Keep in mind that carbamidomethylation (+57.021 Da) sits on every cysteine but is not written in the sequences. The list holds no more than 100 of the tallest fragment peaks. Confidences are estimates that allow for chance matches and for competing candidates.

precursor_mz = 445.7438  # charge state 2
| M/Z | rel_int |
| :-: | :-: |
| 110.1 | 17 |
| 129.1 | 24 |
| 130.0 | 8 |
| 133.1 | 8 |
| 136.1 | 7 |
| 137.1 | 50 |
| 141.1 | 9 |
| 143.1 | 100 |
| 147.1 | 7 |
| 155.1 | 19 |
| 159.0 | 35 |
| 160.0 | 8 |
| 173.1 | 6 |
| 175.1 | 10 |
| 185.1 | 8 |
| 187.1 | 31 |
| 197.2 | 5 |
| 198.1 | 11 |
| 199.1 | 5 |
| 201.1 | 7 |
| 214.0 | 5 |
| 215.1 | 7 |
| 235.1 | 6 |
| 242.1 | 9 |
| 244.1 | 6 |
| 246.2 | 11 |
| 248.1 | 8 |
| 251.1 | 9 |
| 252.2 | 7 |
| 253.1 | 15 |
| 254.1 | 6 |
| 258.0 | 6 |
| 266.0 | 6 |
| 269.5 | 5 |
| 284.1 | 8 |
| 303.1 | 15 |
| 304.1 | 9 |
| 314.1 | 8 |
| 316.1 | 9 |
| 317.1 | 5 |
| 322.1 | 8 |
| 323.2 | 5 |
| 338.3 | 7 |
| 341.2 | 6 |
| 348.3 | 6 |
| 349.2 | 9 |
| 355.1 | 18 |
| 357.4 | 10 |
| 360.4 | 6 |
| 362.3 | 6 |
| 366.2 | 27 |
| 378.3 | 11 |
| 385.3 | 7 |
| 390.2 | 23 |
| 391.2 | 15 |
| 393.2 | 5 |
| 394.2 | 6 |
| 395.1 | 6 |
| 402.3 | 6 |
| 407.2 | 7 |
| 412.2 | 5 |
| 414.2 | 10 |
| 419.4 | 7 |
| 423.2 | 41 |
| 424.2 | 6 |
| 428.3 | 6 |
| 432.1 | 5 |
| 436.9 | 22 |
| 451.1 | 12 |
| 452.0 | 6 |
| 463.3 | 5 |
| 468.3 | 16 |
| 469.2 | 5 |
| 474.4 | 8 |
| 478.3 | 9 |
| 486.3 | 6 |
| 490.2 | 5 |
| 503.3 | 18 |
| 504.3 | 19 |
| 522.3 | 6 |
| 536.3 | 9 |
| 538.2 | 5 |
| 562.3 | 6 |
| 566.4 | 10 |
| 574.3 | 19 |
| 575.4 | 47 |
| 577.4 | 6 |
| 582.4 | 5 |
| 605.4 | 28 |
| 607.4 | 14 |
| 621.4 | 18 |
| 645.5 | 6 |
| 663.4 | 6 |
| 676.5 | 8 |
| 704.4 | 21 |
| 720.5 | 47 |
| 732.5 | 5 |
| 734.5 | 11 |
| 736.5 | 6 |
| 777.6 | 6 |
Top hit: LGDHLAEK[Label:13C(6)15N(2)] - high
Formula: C32[13C]6H63N9[15N]2O13
Calculated monoisotopic mass: 889.4749 Da
Precursor error: -2.1 ppm
Bond coverage: 6 of 7
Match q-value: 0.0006
From protein: Protein virilizer homolog (VIRMA, Q69YN4)
Position in protein: 569-576
Species: Homo sapiens
Stretches of unproven order: L1-G2
Explained peaks: 155.1 y1; 284.1 y2; 355.1 y3; 468.3 y4; 605.4 y5; 720.5 y6; 423.2 b4; 536.3 b5; 607.4 b6; 736.5 b7; 137.1 y1-H2O; 143.1 a2; 436.9 prec-H2O++; 110.1 Imm-H; 424.2 b4 isotope; 469.2 y4 isotope

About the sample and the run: The sample under study is from Homo sapiens. Digested with trypsin. Spectra were recorded on Orbitrap Ascend using HCD fragmentation. Fragments were measured at unit resolution, so match them within 0.5 m/z.